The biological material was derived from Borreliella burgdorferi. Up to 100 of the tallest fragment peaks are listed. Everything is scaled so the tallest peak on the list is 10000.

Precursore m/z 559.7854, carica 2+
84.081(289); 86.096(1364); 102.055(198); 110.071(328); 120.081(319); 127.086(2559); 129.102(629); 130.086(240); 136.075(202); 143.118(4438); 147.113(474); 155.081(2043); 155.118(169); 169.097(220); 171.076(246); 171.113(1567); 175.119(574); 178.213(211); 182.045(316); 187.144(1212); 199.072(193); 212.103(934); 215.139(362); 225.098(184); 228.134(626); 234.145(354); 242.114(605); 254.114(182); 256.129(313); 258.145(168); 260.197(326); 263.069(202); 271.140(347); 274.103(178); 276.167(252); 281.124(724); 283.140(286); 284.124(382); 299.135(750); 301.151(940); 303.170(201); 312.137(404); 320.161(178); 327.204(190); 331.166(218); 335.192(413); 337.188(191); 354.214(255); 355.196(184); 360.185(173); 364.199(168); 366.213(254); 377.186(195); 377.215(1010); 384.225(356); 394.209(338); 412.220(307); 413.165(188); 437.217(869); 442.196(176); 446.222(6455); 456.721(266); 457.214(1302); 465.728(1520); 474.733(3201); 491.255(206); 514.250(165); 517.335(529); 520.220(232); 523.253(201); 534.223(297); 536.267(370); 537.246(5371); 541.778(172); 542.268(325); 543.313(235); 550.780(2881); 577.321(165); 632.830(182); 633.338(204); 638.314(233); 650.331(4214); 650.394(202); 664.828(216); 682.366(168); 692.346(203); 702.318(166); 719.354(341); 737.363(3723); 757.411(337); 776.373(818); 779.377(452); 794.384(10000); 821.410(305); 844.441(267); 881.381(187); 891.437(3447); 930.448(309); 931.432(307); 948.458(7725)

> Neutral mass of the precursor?
Evaluating 2 × (m/z − 1.00728) gives 1117.556 Da.

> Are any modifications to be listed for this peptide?
Yes: carbamidomethylation on C8.

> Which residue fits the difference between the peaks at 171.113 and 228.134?
Peak-to-peak difference 57.021; matches glycine (G), residue mass 57.021.

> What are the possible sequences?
{"GIGPGSIC[+57.0215]TTR": "very strong, 99%"}

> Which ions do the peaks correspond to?
86.096 -> immonium L/I, 127.086 -> int(GP-CO), 143.118 -> a2, 155.081 -> int(GP), 171.113 -> b2, 175.119 -> y1, 212.103 -> int(GPG), 228.134 -> b3, 242.114 -> int(PGS), 258.145 -> int(GSI), 276.167 -> y2, 299.135 -> int(GPGS), 355.196 -> int(PGSI), 360.185 -> y3-NH3, 364.199 -> b5-H2O, 377.215 -> y3, 437.217 -> y8-H2O 2+, 446.222 -> y8 2+, 465.728 -> y9-H2O 2+, 474.733 -> y9 2+, 520.220 -> y4-NH3, 537.246 -> y4, 550.780 -> precursor-H2O 2+, 650.331 -> y5, 719.354 -> y6-H2O, 737.363 -> y6, 776.373 -> y7-H2O, 794.384 -> y7, 891.437 -> y8, 930.448 -> y9-H2O, 931.432 -> y9-NH3, 948.458 -> y9

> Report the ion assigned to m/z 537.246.
m/z 537.246, ion y4, the last 4 residues (CTTR), charge 1+.